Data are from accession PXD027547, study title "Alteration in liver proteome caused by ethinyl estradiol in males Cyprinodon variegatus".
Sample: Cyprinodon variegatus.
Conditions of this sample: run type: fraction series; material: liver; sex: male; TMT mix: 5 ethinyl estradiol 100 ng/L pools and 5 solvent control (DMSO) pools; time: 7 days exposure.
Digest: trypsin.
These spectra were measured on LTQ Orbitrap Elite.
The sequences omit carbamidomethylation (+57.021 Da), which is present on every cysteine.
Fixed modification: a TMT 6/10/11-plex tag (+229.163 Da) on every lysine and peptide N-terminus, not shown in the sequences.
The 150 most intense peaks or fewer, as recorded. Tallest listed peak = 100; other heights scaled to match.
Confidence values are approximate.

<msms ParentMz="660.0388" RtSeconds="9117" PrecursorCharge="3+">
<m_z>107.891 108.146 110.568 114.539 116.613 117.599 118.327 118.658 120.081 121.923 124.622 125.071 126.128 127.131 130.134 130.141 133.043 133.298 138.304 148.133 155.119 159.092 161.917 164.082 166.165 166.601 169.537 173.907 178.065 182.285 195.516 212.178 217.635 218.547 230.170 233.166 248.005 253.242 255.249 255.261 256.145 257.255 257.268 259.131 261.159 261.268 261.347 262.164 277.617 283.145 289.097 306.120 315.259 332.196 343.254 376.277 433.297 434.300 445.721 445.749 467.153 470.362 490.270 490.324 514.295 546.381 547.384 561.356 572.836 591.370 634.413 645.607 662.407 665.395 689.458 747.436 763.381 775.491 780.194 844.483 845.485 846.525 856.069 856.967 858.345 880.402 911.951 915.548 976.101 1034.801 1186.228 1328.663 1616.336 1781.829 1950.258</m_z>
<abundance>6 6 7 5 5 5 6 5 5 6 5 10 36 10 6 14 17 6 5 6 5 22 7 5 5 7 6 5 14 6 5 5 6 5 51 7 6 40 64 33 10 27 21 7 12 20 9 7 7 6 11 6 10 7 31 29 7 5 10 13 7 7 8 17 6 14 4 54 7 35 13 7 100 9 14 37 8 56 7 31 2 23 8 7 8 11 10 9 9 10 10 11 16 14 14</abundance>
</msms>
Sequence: IFTAIACQPWGQK
Posterior probability: 0.99
Modified residues: only the fixed ones
Chemical formula: C86[13C]8H146N20[15N]2O22S
Bonds covered: 10 of 12
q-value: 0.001
From protein: 26S proteasome non-ATPase regulatory subunit 5 (A0A3Q2D2M4)
Order not shown by the fragments: C7-Q8, G11-Q12
Annotated peaks: b4+ (662.407), b5+ (775.491), y3+ (561.356), whole tag (230.170), y4+ (747.436), reporter (126.128), b3+ (591.370), b1+ (343.254), y5+ (844.483), y1+ (376.277), b6+ (846.525), immonium W (159.092), b2+ (490.324), immonium C(cam) (133.043), reporter (130.141), a4+ (634.413), reporter (127.131), a1+ (315.259), reporter (130.134), immonium F (120.081), y5+ M+1 (845.485)